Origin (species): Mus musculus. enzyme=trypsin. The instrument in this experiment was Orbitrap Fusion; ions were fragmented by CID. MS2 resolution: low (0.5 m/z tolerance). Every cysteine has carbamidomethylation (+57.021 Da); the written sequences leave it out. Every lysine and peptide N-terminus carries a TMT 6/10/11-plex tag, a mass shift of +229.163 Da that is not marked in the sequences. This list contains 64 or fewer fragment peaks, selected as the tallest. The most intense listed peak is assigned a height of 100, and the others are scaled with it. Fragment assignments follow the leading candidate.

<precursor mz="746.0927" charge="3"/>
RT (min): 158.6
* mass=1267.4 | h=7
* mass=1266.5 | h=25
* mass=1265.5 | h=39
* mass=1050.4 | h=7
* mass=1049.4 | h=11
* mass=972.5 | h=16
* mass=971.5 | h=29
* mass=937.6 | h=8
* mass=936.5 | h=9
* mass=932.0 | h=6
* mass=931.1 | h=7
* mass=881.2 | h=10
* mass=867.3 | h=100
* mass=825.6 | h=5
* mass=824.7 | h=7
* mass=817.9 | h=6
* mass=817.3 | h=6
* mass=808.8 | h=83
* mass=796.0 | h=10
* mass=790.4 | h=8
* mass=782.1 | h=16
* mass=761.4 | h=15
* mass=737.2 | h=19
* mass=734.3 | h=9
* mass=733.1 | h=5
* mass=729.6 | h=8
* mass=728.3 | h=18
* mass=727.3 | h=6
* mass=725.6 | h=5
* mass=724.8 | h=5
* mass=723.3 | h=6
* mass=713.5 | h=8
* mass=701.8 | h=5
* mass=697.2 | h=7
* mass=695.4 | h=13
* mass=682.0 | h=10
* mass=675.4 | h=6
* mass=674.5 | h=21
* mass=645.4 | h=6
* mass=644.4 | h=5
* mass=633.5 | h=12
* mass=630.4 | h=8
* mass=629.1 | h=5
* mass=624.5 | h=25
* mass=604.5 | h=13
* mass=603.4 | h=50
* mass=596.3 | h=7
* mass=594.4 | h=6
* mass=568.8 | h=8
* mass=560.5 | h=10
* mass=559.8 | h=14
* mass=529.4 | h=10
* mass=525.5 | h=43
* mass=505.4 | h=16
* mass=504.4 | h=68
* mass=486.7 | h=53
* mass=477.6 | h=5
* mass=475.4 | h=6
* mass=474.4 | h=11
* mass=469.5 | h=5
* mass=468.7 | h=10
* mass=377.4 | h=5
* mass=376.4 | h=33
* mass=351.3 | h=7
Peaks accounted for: 867.3 = b14^2, 808.8 = b13-H2O^2, 504.4 = y2, 486.7 = y7^2, 603.4 = y3, 525.5 = b7^2, 1265.5 = b9, 376.4 = y1, 971.5 = y7, 1266.5 = b9 iso1, 624.5 = b9-H2O^2, 674.5 = y4, 972.5 = y7 iso1, 782.1 = b12^2, 505.4 = y2 iso1, 761.4 = y5, 559.8 = b8-H2O^2, 604.5 = y3 iso1, 633.5 = b9^2, 1049.4 = b7, 881.2 = y14-H2O^2, 682.0 = b10^2, 529.4 = b3, 936.5 = b6, 568.8 = b8^2, 729.6 = b11-H2O^2, 1050.4 = b7 iso1, 931.1 = b15^2, 675.4 = y4 iso1, 594.4 = y9^2, 377.4 = y1 iso1
Sequence: DLAPYFISEPLSAVQK
Estimated confidence: confident
Calculated mass: 2235.2557 Da
Error: +0.3 ppm
Share of listed intensity explained: 75%
Backbone bonds with an ion: 11 of 15
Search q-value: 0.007
Protein match: Cell adhesion molecule-related/down-regulated by oncogenes (Cdon, Q32MD9)
Location: 25-40
Organism: Mus musculus
Measured neutral mass: 2235.256 Da
Specificity: one end was not made by the enzyme
Residues whose order the peaks leave open: D1-A3, P4-F6